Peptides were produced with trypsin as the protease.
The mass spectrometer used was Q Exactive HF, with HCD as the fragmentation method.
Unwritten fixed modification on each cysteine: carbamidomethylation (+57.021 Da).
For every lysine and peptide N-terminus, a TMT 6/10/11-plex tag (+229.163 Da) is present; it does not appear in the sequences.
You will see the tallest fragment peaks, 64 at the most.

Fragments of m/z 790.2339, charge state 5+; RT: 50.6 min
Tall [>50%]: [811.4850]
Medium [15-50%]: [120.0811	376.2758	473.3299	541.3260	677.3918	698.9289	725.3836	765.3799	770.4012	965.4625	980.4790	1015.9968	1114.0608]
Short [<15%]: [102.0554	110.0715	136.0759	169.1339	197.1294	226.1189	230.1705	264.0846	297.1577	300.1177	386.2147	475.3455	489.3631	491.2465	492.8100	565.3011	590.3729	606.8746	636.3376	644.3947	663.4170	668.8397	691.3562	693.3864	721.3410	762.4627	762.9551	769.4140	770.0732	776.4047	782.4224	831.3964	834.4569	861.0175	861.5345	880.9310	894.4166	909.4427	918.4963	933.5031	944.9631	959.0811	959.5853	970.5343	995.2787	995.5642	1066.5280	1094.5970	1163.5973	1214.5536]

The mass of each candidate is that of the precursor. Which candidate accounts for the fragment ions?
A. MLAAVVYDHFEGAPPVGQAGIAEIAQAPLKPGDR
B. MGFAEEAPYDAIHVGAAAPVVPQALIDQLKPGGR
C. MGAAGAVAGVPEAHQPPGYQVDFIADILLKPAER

It is B, MGFAEEAPYDAIHVGAAAPVVPQALIDQLKPGGR. Matched b and y ions per candidate: 0 for A, 23 for B and 0 for C.

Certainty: very high, 99%
Fragment matches:
m/z 102.0554: E immonium
m/z 110.0715: H immonium
m/z 120.0811: F immonium
m/z 136.0759: Y immonium
m/z 169.1339: internal PV-CO
m/z 197.1294: internal PV
m/z 226.1189: internal PQ
m/z 230.1705: cleaved tag
m/z 297.1577: internal PQA
m/z 386.2147: y4
m/z 492.8100: y7++
m/z 541.3260: y13+++
m/z 565.3011: b3
m/z 606.8746: y9++
m/z 636.3376: b4
m/z 663.4170: y10++
m/z 698.9289: y11++
m/z 762.9551: y12++
m/z 765.3799: b5
m/z 811.4850: y13++
m/z 831.3964: b13++
m/z 861.0175: y14++
m/z 880.9310: b14++
m/z 894.4166: b6
m/z 909.4427: b15++
m/z 944.9631: b16++
m/z 959.0811: y16++
m/z 959.5853: y16++ M+1
m/z 965.4625: b7
m/z 980.4790: b17++
m/z 1015.9968: b18++
m/z 1114.0608: b20++
m/z 1163.5973: b21++